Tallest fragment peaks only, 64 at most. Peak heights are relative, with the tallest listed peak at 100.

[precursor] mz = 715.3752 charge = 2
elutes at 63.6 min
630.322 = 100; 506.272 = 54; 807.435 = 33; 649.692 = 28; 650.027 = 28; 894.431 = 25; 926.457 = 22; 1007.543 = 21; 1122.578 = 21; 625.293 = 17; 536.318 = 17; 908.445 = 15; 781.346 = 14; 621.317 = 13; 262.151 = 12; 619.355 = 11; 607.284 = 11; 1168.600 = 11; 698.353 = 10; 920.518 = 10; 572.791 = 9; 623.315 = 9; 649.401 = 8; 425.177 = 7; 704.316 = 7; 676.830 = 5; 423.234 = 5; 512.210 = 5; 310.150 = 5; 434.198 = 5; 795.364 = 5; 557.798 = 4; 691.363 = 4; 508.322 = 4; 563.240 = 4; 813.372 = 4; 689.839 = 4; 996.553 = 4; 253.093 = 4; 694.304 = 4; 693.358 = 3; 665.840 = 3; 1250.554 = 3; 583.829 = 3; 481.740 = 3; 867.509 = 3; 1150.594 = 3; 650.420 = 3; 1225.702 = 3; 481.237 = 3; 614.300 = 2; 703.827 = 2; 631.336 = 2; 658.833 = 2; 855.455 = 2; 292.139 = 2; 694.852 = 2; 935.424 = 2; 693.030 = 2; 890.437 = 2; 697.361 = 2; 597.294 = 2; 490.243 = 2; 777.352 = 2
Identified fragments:
m/z 262.151: y2 +SR
m/z 434.198: y4 +GD
m/z 563.240: y5 +E
m/z 781.346: y7 +AF
m/z 894.431: y8 +L
m/z 572.791: y10++ +HI
m/z 623.315: y11++ +T
m/z 658.833: y12++ +A
m/z 423.234: b4
m/z 536.318: b5 +I
m/z 649.401: b6 +L
m/z 867.509: b8 +AF
m/z 996.553: b9 +E
m/z 1168.600: b11 +GD
m/z 1150.594: b11-H2O
m/z 508.322: a5
m/z 292.139: int ATH-H2O
m/z 310.150: int ATH
Putative IDs:
- IATHILAFEGDSR | 0.99
Modifications: none | Formula: C63H100N18O20 | Theoretical neutral mass: 1428.7361 Da | Mass error: -0.2 ppm | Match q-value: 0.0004 | Observed mass: 1428.736 Da

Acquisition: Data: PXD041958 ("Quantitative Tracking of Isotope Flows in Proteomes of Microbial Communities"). The study develops a proteomic stable isotope probing method that identifies and quantifies 15N incorporation into thousands of proteins from microbial community samples. It was validated with acid mine drainage biofilm standards of known 15N enrichment and then used to follow 15N flow from established into regrowing biofilms over time. These runs are repeat injections of one dynamic SIP sample at the first time point. Recorded for this sample: organism: acid mine drainage microbial community; material: biofilm; time: time point 0; setting: laboratory bioreactor, 40 °C, aerobic. Digest: trypsin. MS instrument: LTQ Orbitrap Velos | fragmentation: CID.